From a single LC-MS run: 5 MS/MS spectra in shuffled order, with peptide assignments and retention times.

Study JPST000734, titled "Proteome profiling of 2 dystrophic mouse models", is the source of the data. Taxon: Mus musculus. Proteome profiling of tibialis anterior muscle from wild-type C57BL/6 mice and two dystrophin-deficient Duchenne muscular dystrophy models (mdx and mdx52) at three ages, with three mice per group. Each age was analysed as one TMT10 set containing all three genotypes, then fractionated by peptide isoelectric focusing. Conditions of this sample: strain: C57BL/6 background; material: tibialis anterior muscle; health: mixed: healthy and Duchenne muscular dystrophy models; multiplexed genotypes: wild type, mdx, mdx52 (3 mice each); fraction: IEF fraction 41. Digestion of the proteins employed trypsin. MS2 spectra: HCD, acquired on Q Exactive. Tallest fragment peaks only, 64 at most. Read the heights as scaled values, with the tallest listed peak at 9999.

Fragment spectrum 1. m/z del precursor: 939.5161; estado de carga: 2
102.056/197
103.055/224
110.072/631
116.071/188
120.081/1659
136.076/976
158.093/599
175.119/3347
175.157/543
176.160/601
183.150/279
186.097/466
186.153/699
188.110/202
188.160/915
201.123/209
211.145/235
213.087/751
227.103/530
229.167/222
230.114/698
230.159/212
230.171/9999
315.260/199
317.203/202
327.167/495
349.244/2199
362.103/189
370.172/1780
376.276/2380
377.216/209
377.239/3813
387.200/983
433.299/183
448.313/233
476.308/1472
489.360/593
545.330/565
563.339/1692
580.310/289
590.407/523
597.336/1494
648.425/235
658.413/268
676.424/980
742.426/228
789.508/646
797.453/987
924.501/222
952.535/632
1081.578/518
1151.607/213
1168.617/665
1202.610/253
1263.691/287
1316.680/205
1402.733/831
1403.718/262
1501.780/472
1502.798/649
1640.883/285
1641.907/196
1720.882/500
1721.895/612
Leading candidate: (+229.16)-FVSILM(+31.99)ESIPLPDR
Chance of being right: 90%
Fragment annotation:
mz,ion
230.171,tag ion
377.239,b1
175.119,y1
349.244,a1
370.172,y3-NH3
563.339,b3
120.081,immonium F
597.336,y5
476.308,b2
797.453,y7
387.200,y3
676.424,b4
1402.733,y12
213.087,int(PD)
1168.617,b8
789.508,b5
952.535,b6
158.093,y1-NH3
545.330,b3-H2O
1081.578,b7
580.310,y5-NH3
1263.691,b9-H2O
183.150,int(IP-CO)
658.413,b4-H2O
1202.610,y10
211.145,int(IP)
648.425,a4
448.313,a2
201.123,int(SI)
102.056,immonium E
Recorded at 59.8 min

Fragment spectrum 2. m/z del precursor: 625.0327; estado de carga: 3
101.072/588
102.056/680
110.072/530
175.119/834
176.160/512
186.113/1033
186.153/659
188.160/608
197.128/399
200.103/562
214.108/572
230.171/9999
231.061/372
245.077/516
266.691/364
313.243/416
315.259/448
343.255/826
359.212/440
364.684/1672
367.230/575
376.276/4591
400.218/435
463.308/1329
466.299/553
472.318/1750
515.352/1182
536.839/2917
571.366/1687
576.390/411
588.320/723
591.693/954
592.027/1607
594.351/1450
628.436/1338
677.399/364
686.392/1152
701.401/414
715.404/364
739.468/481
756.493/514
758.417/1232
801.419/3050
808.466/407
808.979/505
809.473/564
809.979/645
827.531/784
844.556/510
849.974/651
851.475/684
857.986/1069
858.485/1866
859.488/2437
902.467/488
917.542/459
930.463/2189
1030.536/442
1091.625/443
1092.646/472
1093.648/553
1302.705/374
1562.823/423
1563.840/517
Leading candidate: (+229.16)-LK(+100.02)DDEVAQLRK(+229.16)
Chance of being right: 90%
Fragment annotation:
mz,ion
230.171,tag ion
376.276,y1
801.419,b4
536.839,y7^2+
930.463,b5
472.318,y6^2+
571.366,b2
594.351,y8^2+
628.436,y3-NH3
515.352,y2-NH3
686.392,b3
343.255,b1
827.531,y5-NH3
102.056,immonium E
101.072,immonium Q
756.493,y4-NH3
844.556,y5
902.467,a5
315.259,a1
266.691,y2^2+
Recorded at 40.1 min

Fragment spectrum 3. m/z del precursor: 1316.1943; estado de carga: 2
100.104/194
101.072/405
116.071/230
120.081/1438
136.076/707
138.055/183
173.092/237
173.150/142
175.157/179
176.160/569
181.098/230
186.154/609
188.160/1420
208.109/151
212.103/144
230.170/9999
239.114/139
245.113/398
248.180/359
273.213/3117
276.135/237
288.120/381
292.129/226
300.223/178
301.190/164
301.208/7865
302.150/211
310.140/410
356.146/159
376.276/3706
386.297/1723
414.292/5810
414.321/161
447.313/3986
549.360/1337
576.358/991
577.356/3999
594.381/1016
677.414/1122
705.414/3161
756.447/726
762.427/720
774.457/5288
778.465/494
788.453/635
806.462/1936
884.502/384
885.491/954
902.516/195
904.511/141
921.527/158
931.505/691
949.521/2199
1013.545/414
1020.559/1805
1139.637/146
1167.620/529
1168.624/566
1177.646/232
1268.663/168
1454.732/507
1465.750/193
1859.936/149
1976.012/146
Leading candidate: (+229.16)-ALYQTE(+14.02)AFTADFQQPTEAK(+229.16)
Chance of being right: 90%
Fragment annotation:
mz,ion
230.170,tag ion
301.208,b1
414.292,b2
774.457,y5
577.356,b3
447.313,y2
376.276,y1
705.414,b4
273.213,a1
949.521,b6
806.462,b5
1020.559,b7
386.297,a2
120.081,immonium F
549.360,a3
677.414,a4
576.358,y3
885.491,y6-NH3
756.447,y5-H2O
136.076,immonium Y
931.505,b6-H2O
788.453,b5-H2O
1168.624,b8 isotope
1167.620,b8
1454.732,b11
778.465,a5
1013.545,y7-NH3
101.072,immonium Q
245.113,int(TE(+14.02))
884.502,y6-H2O
288.120,int(TAD)
276.135,int(FQ)
173.092,int(TA)
1177.646,y8
292.129,int(YQ)
902.516,y6
1268.663,b9
921.527,a6
1139.637,a8
Recorded at 54.3 min

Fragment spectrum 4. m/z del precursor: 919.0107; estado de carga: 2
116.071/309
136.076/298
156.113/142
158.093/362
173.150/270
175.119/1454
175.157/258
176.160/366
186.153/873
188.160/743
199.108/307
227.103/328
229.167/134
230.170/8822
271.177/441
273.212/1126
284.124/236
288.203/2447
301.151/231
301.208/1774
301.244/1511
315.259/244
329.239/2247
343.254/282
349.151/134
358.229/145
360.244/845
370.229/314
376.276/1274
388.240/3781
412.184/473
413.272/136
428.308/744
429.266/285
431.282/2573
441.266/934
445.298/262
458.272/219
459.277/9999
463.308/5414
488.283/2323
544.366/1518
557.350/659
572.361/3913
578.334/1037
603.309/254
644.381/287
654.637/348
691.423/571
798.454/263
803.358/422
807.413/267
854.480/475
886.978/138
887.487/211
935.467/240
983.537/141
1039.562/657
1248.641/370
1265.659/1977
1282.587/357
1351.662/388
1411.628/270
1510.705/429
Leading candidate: (+229.16)-ASAIPEGQYIDSK(+229.16)
Chance of being right: 99%
Fragment annotation:
mz,ion
459.277,b3
230.170,tag ion
463.308,y2
572.361,b4
388.240,b2
431.282,a3
1265.659,y9
301.208,b1
544.366,a4
376.276,y1
273.212,a1
578.334,y3
441.266,b3-H2O
360.244,a2
1039.562,y7
691.423,y4
854.480,y5
412.184,int(PEGQ)
1248.641,y9-NH3
227.103,int(PE)
370.229,b2-H2O
199.108,int(PE-CO)
136.076,immonium Y
798.454,b6
445.298,y2-H2O
284.124,int(PEG)
983.537,b8
349.151,int(GQY)
Recorded at 42.6 min

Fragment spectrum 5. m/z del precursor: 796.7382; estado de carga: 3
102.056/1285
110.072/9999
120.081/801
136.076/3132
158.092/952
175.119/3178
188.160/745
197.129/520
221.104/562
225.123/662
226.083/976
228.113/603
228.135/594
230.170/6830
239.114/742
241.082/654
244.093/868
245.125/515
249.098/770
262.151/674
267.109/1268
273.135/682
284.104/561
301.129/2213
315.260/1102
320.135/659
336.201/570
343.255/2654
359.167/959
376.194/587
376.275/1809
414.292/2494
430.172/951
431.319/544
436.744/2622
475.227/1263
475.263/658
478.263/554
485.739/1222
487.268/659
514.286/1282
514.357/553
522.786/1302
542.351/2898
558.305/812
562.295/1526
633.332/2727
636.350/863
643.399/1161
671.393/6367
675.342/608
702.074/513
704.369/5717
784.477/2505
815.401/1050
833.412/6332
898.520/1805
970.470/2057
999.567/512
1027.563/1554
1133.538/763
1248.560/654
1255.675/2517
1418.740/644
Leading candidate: (+229.16)-LAQELNELDYHEAASVNSR
Chance of being right: 99%
Fragment annotation:
mz,ion
110.072,immonium H
230.170,tag ion
671.393,b4
833.412,y8
704.369,y7
175.119,y1
136.076,immonium Y
542.351,b3
633.332,y6
343.255,b1
1255.675,b9
784.477,b5
414.292,b2
301.129,int(YH)
970.470,y9
898.520,b6
1027.563,b7
562.295,y5
102.056,immonium E
267.109,int(HE)
485.739,y9^2+
643.399,a4
315.260,a1
815.401,y8-H2O
226.083,int(NE-H2O)
359.167,y3-NH3
158.092,y1-NH3
430.172,int(YHE)
244.093,int(NE)
249.098,int(HE-H2O)
1133.538,y10
239.114,int(HE-CO)
273.135,y5-NH3^2+
262.151,y2
475.263,y4
1248.560,y11
1418.740,b10
228.135,int(LN)
376.194,y3
514.357,a3
245.125,y2-NH3
999.567,a7
Recorded at 46.4 min